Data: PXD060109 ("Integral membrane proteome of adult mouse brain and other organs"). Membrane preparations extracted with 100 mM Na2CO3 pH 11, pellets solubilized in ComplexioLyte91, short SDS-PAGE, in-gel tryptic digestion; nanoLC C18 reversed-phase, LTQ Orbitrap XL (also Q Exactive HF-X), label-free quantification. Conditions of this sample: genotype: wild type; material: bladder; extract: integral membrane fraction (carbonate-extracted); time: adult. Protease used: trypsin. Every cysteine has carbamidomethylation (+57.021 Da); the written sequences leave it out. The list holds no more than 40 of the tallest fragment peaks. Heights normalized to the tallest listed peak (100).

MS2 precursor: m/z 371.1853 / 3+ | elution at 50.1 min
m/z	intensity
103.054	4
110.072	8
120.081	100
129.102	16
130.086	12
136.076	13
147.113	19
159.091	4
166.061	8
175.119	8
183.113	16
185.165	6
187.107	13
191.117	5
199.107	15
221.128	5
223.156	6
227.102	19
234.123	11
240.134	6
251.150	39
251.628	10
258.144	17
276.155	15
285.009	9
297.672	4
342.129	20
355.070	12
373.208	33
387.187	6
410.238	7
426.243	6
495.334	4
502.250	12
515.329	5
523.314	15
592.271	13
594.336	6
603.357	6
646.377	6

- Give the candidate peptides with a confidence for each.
  LHPEDFPEK [secure]

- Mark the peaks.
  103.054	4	?
110.072	8	imm. H
120.081	100	imm. F
129.102	16	y1-18
130.086	12	y1-17
136.076	13	?
147.113	19	y1
159.091	4	?
166.061	8	?
175.119	8	?
183.113	16	?
185.165	6	?
187.107	13	y3^2
191.117	5	?
199.107	15	PE-28 internal
221.128	5	?
223.156	6	a2
227.102	19	PE internal
234.123	11	?
240.134	6	?
251.150	39	b2
251.628	10	?
258.144	17	y2-18
276.155	15	y2
285.009	9	?
297.672	4	?
342.129	20	PED internal
355.070	12	?
373.208	33	y3
387.187	6	?
410.238	7	?
426.243	6	?
495.334	4	?
502.250	12	?
515.329	5	?
523.314	15	?
592.271	13	b5
594.336	6	?
603.357	6	?
646.377	6	?

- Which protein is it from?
  NADH dehydrogenase [ubiquinone] 1 subunit C2 (Ndufc2, Q9CQ54), residues 96 to 104.

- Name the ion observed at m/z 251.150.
  The ion observed at m/z 251.150 is b2. It represents the first 2 residues (LH), charge 1+.

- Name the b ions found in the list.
  b2 and b5.

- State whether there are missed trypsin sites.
  No missed sites.